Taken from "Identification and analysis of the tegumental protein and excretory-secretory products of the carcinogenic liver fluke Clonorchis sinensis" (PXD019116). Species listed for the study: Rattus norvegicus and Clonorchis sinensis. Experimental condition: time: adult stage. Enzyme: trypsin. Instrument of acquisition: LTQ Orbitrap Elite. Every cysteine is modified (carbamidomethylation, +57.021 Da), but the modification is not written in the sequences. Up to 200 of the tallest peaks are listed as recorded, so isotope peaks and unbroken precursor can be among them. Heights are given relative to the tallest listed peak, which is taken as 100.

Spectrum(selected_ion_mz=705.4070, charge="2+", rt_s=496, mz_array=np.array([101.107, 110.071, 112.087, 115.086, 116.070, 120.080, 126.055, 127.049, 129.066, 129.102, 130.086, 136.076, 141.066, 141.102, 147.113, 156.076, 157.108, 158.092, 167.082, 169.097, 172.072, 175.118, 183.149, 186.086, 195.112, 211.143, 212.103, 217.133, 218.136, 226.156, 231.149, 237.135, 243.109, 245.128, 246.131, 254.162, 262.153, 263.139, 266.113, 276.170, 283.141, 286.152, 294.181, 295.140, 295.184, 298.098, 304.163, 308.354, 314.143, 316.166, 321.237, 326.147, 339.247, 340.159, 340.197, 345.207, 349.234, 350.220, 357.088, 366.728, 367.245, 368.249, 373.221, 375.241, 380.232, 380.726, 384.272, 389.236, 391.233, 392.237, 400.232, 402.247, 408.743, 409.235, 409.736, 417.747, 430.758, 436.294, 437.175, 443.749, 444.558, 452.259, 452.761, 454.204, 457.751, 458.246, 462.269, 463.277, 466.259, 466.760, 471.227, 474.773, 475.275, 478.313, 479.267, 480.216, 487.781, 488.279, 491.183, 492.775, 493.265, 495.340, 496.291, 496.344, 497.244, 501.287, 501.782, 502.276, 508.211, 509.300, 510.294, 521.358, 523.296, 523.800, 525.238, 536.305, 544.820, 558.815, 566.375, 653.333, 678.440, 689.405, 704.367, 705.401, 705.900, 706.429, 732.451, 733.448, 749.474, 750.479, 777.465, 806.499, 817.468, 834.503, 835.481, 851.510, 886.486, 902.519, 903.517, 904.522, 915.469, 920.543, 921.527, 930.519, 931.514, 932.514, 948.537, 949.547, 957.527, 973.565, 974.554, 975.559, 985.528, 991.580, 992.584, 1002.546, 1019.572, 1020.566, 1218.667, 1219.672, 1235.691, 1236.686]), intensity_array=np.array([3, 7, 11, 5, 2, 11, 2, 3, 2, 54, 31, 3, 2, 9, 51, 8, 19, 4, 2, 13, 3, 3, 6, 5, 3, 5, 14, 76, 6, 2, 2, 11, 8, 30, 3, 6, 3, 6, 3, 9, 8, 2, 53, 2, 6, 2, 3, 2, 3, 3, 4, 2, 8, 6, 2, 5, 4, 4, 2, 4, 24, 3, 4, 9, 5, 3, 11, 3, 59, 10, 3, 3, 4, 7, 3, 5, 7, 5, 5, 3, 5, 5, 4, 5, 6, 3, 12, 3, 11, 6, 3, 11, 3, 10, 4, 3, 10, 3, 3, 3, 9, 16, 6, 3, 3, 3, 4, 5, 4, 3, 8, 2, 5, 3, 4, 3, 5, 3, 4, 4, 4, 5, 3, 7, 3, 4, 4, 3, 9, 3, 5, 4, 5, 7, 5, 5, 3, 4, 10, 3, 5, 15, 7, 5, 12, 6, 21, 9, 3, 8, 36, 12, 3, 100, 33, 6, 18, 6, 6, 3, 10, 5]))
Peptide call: RPIKPNAGNAPFK, 0.99
Modifications: none; Chemical formula: C64H104N20O16; Cleavages seen: 9 of 12; Protein: Calponin (CLF_102832, H2KPZ5); Residues: 82-94; Order taken from the database: R1-P2, P5-A7
Fragment annotation:
ion	m/z
y1	147.113
y2	294.181
y3	391.233
y4	462.269
y9	915.469
b2	254.162
b3	367.245
b4	495.340
b7	777.465
b7^2+	389.236
b8^2+	417.747
b9	948.537
b9^2+	474.773
b10	1019.572
b10^2+	510.294
b11^2+	558.815
y1-H2O	129.102
y1-NH3	130.086
y2-H2O	276.170
y3-H2O	373.221
b2-NH3	237.135
b3-H2O	349.234
b3-NH3	350.220
b4-NH3	478.313
b6-NH3	689.405
b6-NH3^2+	345.207
b7-H2O^2+	380.232
b7-NH3^2+	380.726
b8-NH3	817.468
b8-H2O^2+	408.743
b8-NH3^2+	409.235
b9-H2O	930.519
b9-NH3	931.514
b9-NH3^2+	466.259
b10-NH3	1002.546
b10-H2O^2+	501.287
b10-NH3^2+	501.782
a3	339.247
a7	749.474
a9	920.543
a10	991.580
parent^2+	705.401
internal NAG	243.109
internal PNA	283.141
internal AGNA	314.143
internal APF	316.166
internal PNAG	340.159
internal KPN	340.197
internal PIKP	436.294
internal PNAGN	454.204
internal PNAGNA	525.238
immonium K	101.107
immonium R-NH3	112.087
immonium F	120.080
y2 M+1	295.184
b3 M+1	368.249
y3 M+1	392.237
b8-NH3^2+ M+1	409.736
b9-NH3^2+ M+1	466.760
b9^2+ M+1	475.275
b4 M+1	496.344
parent^2+ M+1	705.900
a7 M+1	750.479
b9-NH3 M+1	932.514
b9 M+1	949.547
a10 M+1	992.584